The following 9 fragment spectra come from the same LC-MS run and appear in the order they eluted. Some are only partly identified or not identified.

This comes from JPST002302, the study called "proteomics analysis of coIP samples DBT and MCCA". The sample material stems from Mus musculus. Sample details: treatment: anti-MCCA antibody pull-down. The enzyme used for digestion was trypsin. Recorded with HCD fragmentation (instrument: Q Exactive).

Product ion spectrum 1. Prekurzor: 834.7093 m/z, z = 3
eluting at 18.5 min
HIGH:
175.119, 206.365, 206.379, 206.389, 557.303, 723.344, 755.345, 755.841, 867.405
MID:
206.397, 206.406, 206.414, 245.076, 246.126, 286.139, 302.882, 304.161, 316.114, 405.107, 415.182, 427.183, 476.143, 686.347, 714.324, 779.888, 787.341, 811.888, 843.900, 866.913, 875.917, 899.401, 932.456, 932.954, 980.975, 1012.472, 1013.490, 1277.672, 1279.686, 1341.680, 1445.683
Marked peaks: [(175.119, "y1 +R"), (304.161, "y2 +E"), (557.303, "y5 +PGV"), (686.347, "y6 +E"), (787.341, "y14++"), (286.139, "b3 +VAD"), (415.182, "b4 +E"), (755.345, "y14-CH4SO++"), (899.401, "y16-NH3++"), (316.114, "internal ADE"), (405.107, "internal DEC[Carbamidomethyl]"), (476.143, "internal ADEC[Carbamidomethyl]"), (755.841, "y14-CH4SO++ isotope")]
Proposed peptide: VADEC[Carbamidomethyl]IQIMGGM[Dioxidation]GFM[Oxidation]KEPGVER (15%) / VADEC[Carbamidomethyl]IQIM[Oxidation]GGMGFM[Dioxidation]KEPGVER (15%) / VADEC[Carbamidomethyl]IQIM[Oxidation]GGM[Dioxidation]GFMKEPGVER (10%)
Same sequence; the site is what is uncertain.

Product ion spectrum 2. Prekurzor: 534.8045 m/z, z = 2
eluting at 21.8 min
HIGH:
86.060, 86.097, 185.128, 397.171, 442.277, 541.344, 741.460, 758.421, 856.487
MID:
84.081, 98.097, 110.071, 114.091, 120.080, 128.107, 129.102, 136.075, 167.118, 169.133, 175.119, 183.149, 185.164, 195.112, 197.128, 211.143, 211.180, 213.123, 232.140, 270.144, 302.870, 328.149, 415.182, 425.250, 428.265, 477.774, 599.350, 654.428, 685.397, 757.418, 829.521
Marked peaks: [(175.119, "y1 +R"), (232.140, "y2 +G"), (442.277, "y4 +PI"), (541.344, "y5 +V"), (654.428, "y6 +L"), (741.460, "y7 +S"), (856.487, "y8 +D"), (213.123, "b2 +[Acetyl]-AV"), (328.149, "b3 +D"), (415.182, "b4 +S"), (425.250, "y4-NH3"), (195.112, "b2-H2O"), (397.171, "b4-H2O"), (86.060, "a1"), (185.128, "a2"), (169.133, "internal VP-CO"), (183.149, "internal PI-CO"), (197.128, "internal VP"), (211.143, "internal PI"), (86.097, "imm(L/I)")]
Proposed peptide: [Acetyl]-AVDSLVPIGR (85%)
Elemental formula: C47H81N13O15 | Mass error: -2.9 ppm | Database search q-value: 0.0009 | Order not shown by the fragments: A1-V2, P7-I8

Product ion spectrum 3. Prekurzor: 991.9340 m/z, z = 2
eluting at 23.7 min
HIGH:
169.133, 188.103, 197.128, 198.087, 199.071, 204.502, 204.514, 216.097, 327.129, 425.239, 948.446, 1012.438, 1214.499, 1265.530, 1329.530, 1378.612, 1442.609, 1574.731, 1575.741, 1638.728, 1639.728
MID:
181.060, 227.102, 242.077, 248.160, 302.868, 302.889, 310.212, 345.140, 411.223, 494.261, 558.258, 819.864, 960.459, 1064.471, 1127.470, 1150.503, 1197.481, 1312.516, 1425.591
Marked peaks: -
Proposed peptide: no peptide assigned

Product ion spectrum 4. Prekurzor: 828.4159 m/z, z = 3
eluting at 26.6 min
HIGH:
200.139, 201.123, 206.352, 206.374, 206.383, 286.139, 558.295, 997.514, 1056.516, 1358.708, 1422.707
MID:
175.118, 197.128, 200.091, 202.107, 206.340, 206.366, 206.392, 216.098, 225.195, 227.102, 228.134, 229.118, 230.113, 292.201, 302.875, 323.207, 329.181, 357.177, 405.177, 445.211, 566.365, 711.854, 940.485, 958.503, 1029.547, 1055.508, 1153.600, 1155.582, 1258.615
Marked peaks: [(940.485, "y8"), (997.514, "y9 +G"), (1153.600, "y11 +GV"), (1422.707, "y14 +PGD"), (711.854, "y14++"), (229.118, "b2 +VE"), (286.139, "b3 +G"), (357.177, "b4 +A"), (1358.708, "y14-CH4SO"), (1055.508, "y20-NH3++"), (201.123, "a2"), (329.181, "a4"), (405.177, "internal EGAF"), (445.211, "internal PVTM[Oxidation]"), (558.295, "internal PVTM[Oxidation]L")]
Proposed peptide: VEGAFPVTM[Oxidation]LPGDGVGPELM[Oxidation]HAVK (40%)

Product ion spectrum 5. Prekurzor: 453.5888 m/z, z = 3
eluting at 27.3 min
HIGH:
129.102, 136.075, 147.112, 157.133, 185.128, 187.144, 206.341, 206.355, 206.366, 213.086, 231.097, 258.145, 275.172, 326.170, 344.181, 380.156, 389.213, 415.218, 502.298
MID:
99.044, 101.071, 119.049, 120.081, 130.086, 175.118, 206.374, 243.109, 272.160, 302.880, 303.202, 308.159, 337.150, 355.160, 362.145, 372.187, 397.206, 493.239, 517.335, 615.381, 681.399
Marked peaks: [(147.112, "y1 +K"), (275.172, "y2 +Q"), (389.213, "y3 +N"), (502.298, "y4 +I"), (615.381, "y5 +I"), (231.097, "b2 +[Acetyl]-TS"), (344.181, "b3 +I"), (415.218, "b4 +A"), (129.102, "y1-H2O"), (130.086, "y1-NH3"), (258.145, "y2-NH3"), (372.187, "y3-NH3"), (213.086, "b2-H2O"), (326.170, "b3-H2O"), (397.206, "b4-H2O"), (157.133, "internal IA-CO"), (185.128, "internal IA"), (243.109, "internal NQ"), (272.160, "internal SIA"), (101.071, "imm(Q)")]
Proposed peptide: [Acetyl]-TSIAIDTIINQK (90%)
Elemental formula: C59H103N15O21 | Mass error: -0.5 ppm | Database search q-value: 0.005 | Source protein: ATP synthase F(1) complex subunit alpha, mitochondrial (Atp5f1a, Q03265) | Order not shown by the fragments: T1-S2, I5-T7

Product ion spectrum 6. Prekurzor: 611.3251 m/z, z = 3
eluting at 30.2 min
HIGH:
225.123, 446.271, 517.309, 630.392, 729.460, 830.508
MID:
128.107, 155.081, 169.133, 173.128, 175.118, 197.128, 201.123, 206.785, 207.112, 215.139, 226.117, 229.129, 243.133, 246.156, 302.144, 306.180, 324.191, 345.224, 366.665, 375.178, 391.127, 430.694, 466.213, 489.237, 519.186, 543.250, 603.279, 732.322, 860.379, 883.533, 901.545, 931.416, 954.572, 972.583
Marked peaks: [(175.118, "y1 +R"), (246.156, "y2 +A"), (345.224, "y3 +V"), (446.271, "y4 +T"), (517.309, "y5 +A"), (630.392, "y6 +L"), (729.460, "y7 +V"), (830.508, "y8 +T"), (901.545, "y9 +A"), (972.583, "y10 +A"), (243.133, "b2 +[Acetyl]-IS"), (489.237, "b4 +VM[Oxidation]"), (603.279, "b6 +GG"), (732.322, "b7 +E"), (860.379, "b8 +Q"), (931.416, "b9 +A"), (229.129, "y2-NH3"), (883.533, "y9-H2O"), (954.572, "y10-H2O"), (225.123, "b2-H2O"), (324.191, "b3-H2O"), (128.107, "a1"), (215.139, "a2"), (173.128, "internal TV-CO"), (201.123, "internal TV"), (391.127, "internal M[Oxidation]GGE")]
Proposed peptide: [Acetyl]-ISVM[Oxidation]GGEQAATVLATVAR (85%)
Elemental formula: C77H134N22O27S | Mass error: +1.4 ppm | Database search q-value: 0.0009 | Source protein: Methylcrotonoyl-CoA carboxylase beta chain, mitochondrial (Mccc2, Q3ULD5) | Order not shown by the fragments: I1-S2, V3-M4

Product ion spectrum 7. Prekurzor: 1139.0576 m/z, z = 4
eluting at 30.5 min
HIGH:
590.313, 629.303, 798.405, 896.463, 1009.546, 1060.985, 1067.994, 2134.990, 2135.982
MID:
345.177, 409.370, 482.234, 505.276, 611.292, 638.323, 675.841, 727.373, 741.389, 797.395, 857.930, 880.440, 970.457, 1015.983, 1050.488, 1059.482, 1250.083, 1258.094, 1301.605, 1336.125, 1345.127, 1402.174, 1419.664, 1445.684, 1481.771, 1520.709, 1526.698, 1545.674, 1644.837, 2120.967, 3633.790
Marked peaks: -
Proposed peptide: unknown

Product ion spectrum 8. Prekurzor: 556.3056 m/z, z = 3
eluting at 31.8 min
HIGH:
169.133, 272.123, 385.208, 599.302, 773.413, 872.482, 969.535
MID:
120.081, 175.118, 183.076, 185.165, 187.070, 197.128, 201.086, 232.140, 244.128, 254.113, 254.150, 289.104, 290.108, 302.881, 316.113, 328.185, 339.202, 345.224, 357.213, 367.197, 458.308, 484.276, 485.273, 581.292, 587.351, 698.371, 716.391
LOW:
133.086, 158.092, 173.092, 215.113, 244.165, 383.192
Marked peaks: [(175.118, "y1 +R"), (232.140, "y2 +G"), (345.224, "y3 +L"), (458.308, "y4 +L"), (587.351, "y5 +E"), (716.391, "y6 +E"), (773.413, "y7 +G"), (872.482, "y8 +V"), (969.535, "y9 +P"), (485.273, "y9++"), (201.086, "b2 +[Acetyl]-TG"), (272.123, "b3 +A"), (385.208, "b4 +I"), (484.276, "b5 +V"), (599.302, "b6 +D"), (698.371, "b7 +V"), (158.092, "y1-NH3"), (215.113, "y2-NH3"), (183.076, "b2-H2O"), (254.113, "b3-H2O"), (367.197, "b4-H2O"), (581.292, "b6-H2O"), (173.092, "a2"), (244.128, "a3"), (357.213, "a4"), (169.133, "internal VP-CO"), (187.070, "internal GE"), (197.128, "internal VP"), (254.150, "internal PVG"), (316.113, "internal GEE"), (328.185, "internal IVD"), (383.192, "internal PVGE")]
Proposed peptide: [Acetyl]-TGAIVDVPVGEELLGR (85%)
Elemental formula: C73H123N19O25 | Mass error: +0.7 ppm | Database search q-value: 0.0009 | Source protein: ATP synthase F(1) complex subunit alpha, mitochondrial (Atp5f1a, Q03265) | Order not shown by the fragments: T1-G2

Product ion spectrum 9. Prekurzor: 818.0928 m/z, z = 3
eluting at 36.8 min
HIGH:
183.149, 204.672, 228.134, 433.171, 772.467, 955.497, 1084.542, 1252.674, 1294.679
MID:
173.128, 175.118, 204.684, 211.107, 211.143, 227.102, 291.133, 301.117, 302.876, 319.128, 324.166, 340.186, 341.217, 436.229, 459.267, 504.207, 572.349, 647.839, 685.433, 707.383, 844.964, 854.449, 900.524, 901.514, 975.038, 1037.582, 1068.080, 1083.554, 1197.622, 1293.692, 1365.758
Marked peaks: [(175.118, "y1 +R"), (459.267, "y4 +GNI"), (572.349, "y5 +L"), (685.433, "y6 +L"), (772.467, "y7 +S"), (900.524, "y8 +Q"), (1037.582, "y9 +H"), (1252.674, "y11 +SQ"), (1365.758, "y12 +I"), (844.964, "y15++ +SHV"), (975.038, "y17++ +FL"), (319.128, "b2 +[Acetyl]-FE"), (433.171, "b3 +N"), (504.207, "b4 +A"), (301.117, "b2-H2O"), (291.133, "a2"), (324.166, "internal SHV")]
Proposed peptide: [Acetyl]-FENAFLSHVISQHQSLLGNIR (85%)
Elemental formula: C110H170N32O32 | Mass error: -3.8 ppm | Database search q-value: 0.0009 | Source protein: ATP synthase F(1) complex subunit alpha, mitochondrial (Atp5f1a, Q03265) | Order not shown by the fragments: F1-E2, F5-L6, S7-V9, S11-Q12, G18-I20